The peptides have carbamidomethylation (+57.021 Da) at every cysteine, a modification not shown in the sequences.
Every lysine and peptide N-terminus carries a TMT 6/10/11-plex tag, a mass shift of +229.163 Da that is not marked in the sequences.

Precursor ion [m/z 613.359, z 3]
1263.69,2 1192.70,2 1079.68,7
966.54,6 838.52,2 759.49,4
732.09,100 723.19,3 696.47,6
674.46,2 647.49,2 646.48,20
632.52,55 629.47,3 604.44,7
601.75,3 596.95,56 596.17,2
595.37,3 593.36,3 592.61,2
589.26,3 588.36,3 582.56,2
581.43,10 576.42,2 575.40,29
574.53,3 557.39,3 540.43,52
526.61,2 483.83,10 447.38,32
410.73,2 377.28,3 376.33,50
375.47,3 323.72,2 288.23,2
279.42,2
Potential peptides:
  MVQSYQLLAQAK | 99%
Modifications: only the fixed ones
Theoretical neutral mass: 1837.0537 Da
From protein: Protein furry homolog-like (FRYL, O94915)
Organism: Homo sapiens
Observed mass: 1837.055 Da
Peak labels:
- 376.33: y1
- 377.28: y1 isotope
- 447.38: y2
- 483.83: b6^2+
- 540.43: b7^2+
- 557.39: y3-H2O
- 575.40: y3
- 576.42: y3 isotope
- 588.36: b3
- 596.95: b8^2+
- 629.47: y4-NH3
- 632.52: b9^2+
- 646.48: y4
- 647.49: y4 isotope
- 696.47: b10^2+
- 723.19: b11-H2O^2+
- 732.09: b11^2+
- 759.49: y5
- 838.52: b5
- 966.54: b6
- 1079.68: b7
- 1192.70: b8
- 1263.69: b9

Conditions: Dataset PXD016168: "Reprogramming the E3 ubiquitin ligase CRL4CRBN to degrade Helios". The sample was taken from Homo sapiens. Experimental condition: run type: fraction series; strain: Jurkat; material: cells; health: T-cell acute lymphoblastic leukemia cell line; time: 4 hours; tmt channels: vehicle (DMSO) x3, ALV1 1 µM, ALV2 1 µM; fraction: 19. The sample was digested using trypsin. These are CID spectra acquired on Orbitrap Fusion Lumos. Fragments were measured at unit resolution, so match them within 0.5 m/z.